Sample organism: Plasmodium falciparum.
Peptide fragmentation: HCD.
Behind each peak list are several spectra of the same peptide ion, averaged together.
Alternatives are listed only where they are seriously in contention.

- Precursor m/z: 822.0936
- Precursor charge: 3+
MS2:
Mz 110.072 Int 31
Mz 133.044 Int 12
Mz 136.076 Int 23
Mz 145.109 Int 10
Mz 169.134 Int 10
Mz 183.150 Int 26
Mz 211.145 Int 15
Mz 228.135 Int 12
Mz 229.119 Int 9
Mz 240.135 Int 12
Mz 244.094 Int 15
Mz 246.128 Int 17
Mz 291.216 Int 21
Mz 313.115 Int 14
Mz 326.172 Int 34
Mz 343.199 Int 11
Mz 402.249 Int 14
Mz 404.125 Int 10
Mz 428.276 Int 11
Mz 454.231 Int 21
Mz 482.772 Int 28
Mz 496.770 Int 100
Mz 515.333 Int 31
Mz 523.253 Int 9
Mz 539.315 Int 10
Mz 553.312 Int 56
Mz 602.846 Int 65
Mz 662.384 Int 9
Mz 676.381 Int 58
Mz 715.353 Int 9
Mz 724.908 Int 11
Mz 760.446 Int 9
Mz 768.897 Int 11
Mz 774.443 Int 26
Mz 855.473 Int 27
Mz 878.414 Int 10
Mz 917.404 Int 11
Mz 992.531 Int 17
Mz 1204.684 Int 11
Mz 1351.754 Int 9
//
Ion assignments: 917.404 is y8; 402.249 is b3 +[iTRAQ4plex]-SLG; 515.333 is b4 +L; 855.473 is b7 +PEN; 992.531 is b8 +H; 496.770 is b8++; 553.312 is b9++ +I; 1204.684 is b10 +V; 602.846 is b10++; 1351.754 is b11 +F; 676.381 is b11++; 724.908 is b12++ +P; 774.443 is b13++ +V; 183.150 is internal LP-CO; 211.145 is internal LP; 229.119 is internal ID; 244.094 is internal EN; 326.172 is internal PID; 404.125 is internal DQC[Carbamidomethyl]; 454.231 is internal LPEN; 110.072 is imm(H); 133.044 is imm(C(cam)); 145.109 is cleaved tag
Proposed peptides:
  [iTRAQ4plex]-SLGLPENHIVFPVPIDQC[Carbamidomethyl]IDG	90%
Modifications: an iTRAQ 4-plex tag on the N-terminus and carbamidomethylation on C18
Formula: C108[13C]3H174N27[15N]O33S
Calculated mass: 2463.2590 Da
Share of listed intensity explained: 73%
Bonds covered: 9 of 20